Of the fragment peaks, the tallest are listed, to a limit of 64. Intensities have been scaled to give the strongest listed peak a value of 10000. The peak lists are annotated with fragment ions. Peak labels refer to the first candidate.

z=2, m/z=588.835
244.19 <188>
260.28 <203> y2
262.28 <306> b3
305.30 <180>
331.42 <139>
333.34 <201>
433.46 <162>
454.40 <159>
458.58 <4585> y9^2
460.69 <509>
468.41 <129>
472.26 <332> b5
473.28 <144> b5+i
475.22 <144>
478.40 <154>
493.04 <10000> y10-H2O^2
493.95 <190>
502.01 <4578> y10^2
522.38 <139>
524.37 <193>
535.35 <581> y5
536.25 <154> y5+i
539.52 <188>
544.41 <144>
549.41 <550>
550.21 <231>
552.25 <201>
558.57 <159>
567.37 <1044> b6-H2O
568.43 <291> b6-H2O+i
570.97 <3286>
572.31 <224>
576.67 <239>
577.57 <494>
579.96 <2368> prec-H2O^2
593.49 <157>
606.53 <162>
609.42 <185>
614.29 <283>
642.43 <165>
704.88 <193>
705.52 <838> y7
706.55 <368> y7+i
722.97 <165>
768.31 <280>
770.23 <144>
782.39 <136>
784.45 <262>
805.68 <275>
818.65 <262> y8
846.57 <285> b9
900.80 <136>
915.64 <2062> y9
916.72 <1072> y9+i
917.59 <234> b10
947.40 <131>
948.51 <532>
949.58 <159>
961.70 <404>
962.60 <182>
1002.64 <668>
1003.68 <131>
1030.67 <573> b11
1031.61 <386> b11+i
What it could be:
#1 SSSPILGGFAIK [99%]
Modified residues: none; Elemental formula: C54H89N13O16; Calculated monoisotopic mass: 1175.6550 Da; Bond coverage: 8 of 11; Order taken from the database: L6-G7, G8-F9

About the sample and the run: Species listed for the study: Bathymodiolus thermophilus and Bathymodiolus azoricus. Sample conditions: material: gill tissue. Digested with trypsin. The fragment scans are low resolution (about ±0.5 m/z).